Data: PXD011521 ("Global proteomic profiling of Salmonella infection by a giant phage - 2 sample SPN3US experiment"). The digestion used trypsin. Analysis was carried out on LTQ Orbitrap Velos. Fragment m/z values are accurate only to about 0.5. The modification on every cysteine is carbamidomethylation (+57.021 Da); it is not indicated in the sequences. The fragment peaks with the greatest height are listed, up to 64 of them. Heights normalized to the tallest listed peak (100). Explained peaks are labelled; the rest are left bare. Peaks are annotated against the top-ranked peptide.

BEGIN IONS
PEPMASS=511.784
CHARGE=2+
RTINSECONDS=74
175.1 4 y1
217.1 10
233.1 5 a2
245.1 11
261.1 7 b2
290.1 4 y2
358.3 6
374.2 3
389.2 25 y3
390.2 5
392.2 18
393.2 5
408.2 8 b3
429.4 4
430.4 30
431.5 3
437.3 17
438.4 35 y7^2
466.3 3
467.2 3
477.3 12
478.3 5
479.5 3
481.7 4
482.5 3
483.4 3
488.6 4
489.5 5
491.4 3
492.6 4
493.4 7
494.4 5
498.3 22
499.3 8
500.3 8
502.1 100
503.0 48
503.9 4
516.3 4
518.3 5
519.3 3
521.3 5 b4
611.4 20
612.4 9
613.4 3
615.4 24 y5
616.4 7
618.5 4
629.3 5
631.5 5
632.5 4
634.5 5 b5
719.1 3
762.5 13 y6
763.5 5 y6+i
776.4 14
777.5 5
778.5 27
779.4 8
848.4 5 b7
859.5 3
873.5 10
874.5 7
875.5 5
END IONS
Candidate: FP[+15.9949]FLLVDR, leaning, 70%
Measured neutral mass: 1021.553 Da